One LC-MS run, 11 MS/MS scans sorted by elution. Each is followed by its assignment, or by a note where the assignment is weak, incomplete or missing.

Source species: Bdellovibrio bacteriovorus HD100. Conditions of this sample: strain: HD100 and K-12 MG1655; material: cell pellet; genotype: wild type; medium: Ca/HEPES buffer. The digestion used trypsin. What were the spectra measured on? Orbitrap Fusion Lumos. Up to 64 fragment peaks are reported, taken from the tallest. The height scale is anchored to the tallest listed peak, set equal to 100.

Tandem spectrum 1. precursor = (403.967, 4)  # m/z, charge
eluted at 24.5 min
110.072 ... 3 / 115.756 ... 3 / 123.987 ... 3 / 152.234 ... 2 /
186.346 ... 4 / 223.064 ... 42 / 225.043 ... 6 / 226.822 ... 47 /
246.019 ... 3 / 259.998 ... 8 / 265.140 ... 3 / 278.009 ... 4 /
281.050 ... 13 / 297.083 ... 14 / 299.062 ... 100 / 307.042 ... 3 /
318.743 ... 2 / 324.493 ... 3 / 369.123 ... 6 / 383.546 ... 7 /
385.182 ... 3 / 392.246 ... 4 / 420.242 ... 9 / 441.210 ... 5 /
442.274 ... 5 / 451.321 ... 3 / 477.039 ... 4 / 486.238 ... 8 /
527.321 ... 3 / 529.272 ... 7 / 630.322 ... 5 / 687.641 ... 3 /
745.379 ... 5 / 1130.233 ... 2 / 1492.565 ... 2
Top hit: no peptide assigned
Neutral mass: 1611.839 Da

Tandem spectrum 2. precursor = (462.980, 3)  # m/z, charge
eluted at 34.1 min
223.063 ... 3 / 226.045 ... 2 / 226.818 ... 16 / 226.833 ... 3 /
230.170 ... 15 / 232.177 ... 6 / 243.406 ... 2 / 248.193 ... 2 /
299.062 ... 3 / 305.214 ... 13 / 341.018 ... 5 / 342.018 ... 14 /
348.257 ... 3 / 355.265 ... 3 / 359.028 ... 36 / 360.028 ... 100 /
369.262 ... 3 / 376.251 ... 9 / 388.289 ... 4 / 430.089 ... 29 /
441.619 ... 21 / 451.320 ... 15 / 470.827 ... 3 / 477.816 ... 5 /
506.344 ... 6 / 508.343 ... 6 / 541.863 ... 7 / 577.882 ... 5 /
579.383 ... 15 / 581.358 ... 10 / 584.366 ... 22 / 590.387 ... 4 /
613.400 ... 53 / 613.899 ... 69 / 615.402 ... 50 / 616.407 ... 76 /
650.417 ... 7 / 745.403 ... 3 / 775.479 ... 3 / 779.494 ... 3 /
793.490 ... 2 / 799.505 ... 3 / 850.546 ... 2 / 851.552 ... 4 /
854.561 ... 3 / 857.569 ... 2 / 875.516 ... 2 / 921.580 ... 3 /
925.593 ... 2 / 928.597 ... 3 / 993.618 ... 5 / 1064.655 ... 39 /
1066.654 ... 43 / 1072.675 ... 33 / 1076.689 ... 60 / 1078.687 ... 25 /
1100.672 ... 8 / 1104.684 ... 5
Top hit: unassigned
Neutral mass: 1385.918 Da

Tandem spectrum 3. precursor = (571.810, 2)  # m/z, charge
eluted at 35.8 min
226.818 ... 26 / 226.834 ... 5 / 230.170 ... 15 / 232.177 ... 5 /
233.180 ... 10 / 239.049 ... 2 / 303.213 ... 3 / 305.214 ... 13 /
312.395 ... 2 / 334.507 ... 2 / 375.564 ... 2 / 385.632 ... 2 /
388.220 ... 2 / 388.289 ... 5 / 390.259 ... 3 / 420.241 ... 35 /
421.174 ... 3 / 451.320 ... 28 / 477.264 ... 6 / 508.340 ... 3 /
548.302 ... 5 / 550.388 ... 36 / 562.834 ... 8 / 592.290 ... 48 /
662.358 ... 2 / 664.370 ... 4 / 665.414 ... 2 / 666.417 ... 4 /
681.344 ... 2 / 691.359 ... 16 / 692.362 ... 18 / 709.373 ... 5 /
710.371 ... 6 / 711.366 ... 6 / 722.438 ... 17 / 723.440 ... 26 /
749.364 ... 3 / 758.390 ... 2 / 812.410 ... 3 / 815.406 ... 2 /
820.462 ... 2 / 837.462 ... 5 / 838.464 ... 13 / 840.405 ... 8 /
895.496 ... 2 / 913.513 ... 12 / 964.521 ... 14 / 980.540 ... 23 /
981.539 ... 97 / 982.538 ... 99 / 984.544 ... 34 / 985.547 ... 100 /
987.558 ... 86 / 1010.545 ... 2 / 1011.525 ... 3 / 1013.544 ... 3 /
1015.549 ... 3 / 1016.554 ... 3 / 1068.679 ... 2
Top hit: unknown
Neutral mass: 1141.605 Da

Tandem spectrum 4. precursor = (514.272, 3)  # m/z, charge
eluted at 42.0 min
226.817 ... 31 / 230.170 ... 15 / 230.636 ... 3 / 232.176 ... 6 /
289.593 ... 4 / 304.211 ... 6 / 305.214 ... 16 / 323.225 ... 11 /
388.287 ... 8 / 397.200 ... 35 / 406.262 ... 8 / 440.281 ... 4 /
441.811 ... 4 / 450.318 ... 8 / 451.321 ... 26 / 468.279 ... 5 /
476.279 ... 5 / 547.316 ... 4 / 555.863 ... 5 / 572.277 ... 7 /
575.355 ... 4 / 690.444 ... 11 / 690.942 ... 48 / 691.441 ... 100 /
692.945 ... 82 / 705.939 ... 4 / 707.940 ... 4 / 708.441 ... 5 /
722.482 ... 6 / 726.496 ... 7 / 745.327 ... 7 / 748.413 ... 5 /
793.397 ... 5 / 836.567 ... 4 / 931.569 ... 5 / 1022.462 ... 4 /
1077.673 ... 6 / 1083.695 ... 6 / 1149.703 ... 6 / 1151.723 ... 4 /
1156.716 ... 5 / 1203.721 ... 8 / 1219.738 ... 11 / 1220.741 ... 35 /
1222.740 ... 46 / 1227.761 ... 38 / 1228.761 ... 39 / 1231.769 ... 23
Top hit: [TMTpro]-TINDGFEERR
Reliability: 40%
Close rivals: anything else (confidence 60%)
Neutral mass: 1539.794 Da
Annotated peaks: 397.200 is y6^2, 305.214 is cleaved tag, 406.262 is b1, 572.277 is y4-NH3, 793.397 is y6, 748.413 is b4, 1022.462 is y8, 230.636 is y3^2

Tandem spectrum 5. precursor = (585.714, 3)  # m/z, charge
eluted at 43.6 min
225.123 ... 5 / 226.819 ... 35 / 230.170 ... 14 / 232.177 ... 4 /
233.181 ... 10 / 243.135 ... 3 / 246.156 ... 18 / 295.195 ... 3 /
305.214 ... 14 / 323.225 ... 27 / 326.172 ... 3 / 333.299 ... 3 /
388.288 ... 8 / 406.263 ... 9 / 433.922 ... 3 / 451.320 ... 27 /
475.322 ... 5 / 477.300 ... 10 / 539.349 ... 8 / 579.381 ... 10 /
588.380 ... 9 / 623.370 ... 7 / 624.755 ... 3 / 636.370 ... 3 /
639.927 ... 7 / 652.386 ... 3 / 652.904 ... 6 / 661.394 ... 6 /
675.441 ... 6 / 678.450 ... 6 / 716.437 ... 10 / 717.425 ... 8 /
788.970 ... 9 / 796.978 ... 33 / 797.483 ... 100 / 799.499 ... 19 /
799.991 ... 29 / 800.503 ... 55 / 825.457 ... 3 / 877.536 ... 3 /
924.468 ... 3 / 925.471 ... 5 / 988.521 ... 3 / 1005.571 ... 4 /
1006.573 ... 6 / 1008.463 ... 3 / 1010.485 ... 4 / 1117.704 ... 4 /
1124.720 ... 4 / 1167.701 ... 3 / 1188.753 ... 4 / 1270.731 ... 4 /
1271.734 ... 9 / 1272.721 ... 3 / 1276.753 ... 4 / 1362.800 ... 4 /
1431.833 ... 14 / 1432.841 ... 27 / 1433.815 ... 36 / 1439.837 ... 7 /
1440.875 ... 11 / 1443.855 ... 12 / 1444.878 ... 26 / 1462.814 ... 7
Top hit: [TMTpro]-TAPAK[TMTpro]VGAK[TMTpro]
Reliability: 75%
Close rivals: anything else (confidence 25%)
Neutral mass: 1754.120 Da
Annotated peaks: 451.320 is y1, 305.214 is cleaved tag, 477.300 is b2, 579.381 is y3, 406.263 is b1, 539.349 is b5^2, 639.927 is y7^2, 678.450 is y4, 675.441 is y8^2

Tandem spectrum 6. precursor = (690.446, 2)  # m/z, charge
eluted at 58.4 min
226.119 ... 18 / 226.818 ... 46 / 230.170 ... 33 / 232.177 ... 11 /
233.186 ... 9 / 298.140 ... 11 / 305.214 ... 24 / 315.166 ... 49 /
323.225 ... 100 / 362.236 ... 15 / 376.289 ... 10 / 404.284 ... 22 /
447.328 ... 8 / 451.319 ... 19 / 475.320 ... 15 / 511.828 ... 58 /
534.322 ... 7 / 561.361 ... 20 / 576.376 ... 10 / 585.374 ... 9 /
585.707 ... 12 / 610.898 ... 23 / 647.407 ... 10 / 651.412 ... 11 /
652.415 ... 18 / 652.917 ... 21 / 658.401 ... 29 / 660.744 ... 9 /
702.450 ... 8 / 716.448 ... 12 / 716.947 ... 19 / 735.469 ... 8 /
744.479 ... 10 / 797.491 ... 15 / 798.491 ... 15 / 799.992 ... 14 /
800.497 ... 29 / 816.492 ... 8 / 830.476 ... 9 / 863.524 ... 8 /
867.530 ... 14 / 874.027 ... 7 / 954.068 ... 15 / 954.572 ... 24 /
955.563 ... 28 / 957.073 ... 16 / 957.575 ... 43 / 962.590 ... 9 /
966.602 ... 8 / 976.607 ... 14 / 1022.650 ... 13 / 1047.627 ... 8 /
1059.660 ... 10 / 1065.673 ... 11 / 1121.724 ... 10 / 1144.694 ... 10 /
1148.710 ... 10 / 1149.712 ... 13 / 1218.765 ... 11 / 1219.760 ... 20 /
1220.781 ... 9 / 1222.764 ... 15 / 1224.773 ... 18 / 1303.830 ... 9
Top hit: [TMTpro]-VLQNGIK[TMTpro]
Reliability: 80%
Close rivals: anything else (confidence 20%)
Neutral mass: 1378.877 Da
Annotated peaks: 305.214 is cleaved tag, 404.284 is b1, 451.319 is y1, 798.491 is b5-H2O, 976.607 is y6, 376.289 is a1, 863.524 is y5, 816.492 is b5, 735.469 is y4

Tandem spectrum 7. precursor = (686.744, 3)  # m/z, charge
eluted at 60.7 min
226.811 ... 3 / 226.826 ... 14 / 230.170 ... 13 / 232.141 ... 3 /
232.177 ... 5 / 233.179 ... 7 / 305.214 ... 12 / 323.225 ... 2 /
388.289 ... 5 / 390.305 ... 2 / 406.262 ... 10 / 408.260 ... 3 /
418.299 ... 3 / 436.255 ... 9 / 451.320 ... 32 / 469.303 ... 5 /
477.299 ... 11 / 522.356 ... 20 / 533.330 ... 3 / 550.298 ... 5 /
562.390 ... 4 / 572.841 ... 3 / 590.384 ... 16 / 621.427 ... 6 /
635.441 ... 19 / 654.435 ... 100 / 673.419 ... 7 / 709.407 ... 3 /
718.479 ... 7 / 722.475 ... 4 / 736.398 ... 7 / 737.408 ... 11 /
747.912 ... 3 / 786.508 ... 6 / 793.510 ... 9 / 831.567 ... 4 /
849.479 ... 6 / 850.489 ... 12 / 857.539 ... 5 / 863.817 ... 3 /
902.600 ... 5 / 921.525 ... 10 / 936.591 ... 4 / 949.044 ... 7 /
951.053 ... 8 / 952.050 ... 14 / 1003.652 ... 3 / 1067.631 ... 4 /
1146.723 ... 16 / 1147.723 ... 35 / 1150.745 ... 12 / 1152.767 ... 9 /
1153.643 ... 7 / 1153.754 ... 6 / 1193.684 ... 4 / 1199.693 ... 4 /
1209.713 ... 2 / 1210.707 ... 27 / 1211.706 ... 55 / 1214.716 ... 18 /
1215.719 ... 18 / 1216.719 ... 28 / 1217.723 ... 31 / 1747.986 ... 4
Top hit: unidentified
Neutral mass: 2057.210 Da

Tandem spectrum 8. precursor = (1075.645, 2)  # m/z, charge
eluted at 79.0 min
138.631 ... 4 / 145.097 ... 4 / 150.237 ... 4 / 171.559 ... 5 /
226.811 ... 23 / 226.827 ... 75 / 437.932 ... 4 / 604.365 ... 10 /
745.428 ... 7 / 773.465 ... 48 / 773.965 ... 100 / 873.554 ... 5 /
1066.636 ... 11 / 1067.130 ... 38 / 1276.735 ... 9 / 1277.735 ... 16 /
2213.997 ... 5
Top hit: no reliable match
Neutral mass: 2149.275 Da

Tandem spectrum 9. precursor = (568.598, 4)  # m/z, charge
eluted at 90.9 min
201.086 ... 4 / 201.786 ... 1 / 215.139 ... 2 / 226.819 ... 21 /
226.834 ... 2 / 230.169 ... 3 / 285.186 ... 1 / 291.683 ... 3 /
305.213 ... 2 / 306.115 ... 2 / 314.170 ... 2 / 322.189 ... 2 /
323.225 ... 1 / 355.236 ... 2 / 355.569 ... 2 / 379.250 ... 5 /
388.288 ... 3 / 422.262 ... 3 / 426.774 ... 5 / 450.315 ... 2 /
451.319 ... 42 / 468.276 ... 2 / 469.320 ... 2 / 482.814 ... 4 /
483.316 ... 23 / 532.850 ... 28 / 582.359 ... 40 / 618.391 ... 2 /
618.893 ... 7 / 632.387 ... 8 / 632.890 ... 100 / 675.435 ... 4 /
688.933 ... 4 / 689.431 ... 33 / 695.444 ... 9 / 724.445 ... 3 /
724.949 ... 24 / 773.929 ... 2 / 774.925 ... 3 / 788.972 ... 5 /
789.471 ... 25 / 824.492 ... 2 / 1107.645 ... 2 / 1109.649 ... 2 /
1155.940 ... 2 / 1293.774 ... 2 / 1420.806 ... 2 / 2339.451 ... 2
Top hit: none found
Neutral mass: 2270.363 Da

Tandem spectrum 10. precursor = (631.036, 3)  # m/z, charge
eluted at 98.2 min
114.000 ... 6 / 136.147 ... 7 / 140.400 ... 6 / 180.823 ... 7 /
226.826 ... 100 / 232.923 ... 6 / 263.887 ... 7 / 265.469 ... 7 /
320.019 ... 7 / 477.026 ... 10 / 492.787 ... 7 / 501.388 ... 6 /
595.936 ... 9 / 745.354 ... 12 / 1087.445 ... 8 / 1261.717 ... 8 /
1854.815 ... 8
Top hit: not identified
Neutral mass: 1890.086 Da

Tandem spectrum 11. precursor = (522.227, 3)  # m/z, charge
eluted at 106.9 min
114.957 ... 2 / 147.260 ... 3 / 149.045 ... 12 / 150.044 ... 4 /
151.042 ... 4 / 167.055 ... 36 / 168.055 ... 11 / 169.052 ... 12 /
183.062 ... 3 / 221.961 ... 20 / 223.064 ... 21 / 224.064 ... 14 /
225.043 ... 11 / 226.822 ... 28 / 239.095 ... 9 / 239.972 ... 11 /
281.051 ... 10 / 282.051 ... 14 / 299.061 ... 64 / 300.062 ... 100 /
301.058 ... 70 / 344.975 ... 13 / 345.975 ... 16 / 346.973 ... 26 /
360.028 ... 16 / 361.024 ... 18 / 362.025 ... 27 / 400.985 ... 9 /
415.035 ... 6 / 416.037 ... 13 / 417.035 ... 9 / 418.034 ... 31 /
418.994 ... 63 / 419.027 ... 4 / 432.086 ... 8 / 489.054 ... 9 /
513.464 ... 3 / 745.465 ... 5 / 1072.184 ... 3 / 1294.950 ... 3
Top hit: no confident match
Neutral mass: 1563.659 Da